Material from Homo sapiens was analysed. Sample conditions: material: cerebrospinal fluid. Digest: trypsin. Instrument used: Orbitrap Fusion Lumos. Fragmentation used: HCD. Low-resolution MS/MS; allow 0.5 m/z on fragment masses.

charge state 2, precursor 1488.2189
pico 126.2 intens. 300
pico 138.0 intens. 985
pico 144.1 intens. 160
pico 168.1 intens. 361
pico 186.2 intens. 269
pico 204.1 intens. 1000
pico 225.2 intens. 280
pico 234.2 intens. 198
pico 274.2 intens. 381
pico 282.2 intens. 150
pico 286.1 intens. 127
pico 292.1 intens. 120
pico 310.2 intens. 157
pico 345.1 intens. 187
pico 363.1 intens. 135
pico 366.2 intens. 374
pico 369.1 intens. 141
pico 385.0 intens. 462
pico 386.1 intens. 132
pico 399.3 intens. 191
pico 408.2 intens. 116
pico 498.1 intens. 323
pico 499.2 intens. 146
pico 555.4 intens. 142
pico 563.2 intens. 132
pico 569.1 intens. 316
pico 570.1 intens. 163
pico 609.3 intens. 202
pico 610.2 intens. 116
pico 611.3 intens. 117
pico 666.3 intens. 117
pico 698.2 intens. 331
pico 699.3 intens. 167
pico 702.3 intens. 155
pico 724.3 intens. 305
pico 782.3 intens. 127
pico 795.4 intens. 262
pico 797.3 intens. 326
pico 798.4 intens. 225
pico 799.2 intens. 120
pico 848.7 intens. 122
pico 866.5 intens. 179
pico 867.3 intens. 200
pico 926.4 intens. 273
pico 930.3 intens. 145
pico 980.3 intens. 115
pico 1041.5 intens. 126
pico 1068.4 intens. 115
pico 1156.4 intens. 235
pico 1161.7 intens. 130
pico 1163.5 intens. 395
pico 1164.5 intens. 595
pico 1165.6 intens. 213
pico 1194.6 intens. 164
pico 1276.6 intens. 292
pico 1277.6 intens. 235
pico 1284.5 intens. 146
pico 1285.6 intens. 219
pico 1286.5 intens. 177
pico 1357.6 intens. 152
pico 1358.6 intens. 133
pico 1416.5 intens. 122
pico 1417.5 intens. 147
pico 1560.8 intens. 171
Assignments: y2 (310.2), y6 (666.3), y11 (1194.6), y12 (1357.6), b4 (399.3), y2-H2O (292.1), b3-H2O (282.2), b7-NH3 (797.3), y12 isotope (1358.6)
Likeliest peptide: ISVVWNDDSSSTLTIYNAN(deam)IDDAGIYK (speculative); alternatively ISVVWNDDSSSTLTIYN(deam)ANIDDAGIYK (speculative)
Precursor neutral mass: 2974.423 Da